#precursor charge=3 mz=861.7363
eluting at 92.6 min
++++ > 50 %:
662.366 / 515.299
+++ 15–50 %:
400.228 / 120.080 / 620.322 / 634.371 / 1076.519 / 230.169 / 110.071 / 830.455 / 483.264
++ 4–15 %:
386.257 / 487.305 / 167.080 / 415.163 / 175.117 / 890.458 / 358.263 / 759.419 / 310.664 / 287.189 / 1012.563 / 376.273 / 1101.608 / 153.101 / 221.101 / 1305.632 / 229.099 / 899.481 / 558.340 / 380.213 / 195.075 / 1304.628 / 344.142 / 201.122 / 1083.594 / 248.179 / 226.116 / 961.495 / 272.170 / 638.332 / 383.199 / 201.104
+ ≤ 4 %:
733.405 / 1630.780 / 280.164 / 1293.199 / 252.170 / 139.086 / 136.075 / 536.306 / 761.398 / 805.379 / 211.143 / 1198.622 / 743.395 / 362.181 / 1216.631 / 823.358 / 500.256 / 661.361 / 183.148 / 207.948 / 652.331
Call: [TMT6plex]-GVEFPMADLDALS[Phospho]PIHT[Phospho]PQR
Assignment confidence: secure
Theoretical neutral mass: 2582.1844 Da
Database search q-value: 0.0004
Protein match: TOM1-like protein 2 (TOM1L2, Q6ZVM7)
Position in protein: 148-167
Protein's organism: Homo sapiens
Precursor neutral mass: 2582.187 Da
Order not shown by the fragments: L9-D10, A11-T17, P18-Q19
Fragment matches: 175.12 = y1; 400.23 = y3; 287.19 = b1; 386.26 = b2; 515.30 = b3; 662.37 = b4; 759.42 = b5; 890.46 = b6; 961.50 = b7; 1076.52 = b8; 1304.63 = b10; 383.20 = y3-NH3; 483.26 = y4-H3PO4; 620.32 = y5-H3PO4; 310.66 = y5-H3PO4++; 733.41 = y6-H3PO4; 830.46 = y7-H3PO4; 358.26 = a2; 487.31 = a3; 634.37 = a4; 183.15 = internal-PI-CO; 201.10 = internal-PM-CO; 211.14 = internal-PI; 226.12 = internal-PQ; 229.10 = internal-PM; 344.14 = internal-DLD; 415.16 = internal-PMAD; 110.07 = H immonium; 120.08 = F immonium; 230.17 = whole tag; 1305.63 = b10 isotope

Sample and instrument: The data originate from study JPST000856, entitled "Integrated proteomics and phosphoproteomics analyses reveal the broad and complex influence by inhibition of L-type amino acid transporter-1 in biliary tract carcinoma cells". Origin (species): Homo sapiens. Conditions of this sample: strain: KKU-213; material: biliary tract cancer cells; extract: IMAC phosphopeptide enrichment. The peptides come from proteins digested with trypsin. Analysis was carried out on Q Exactive.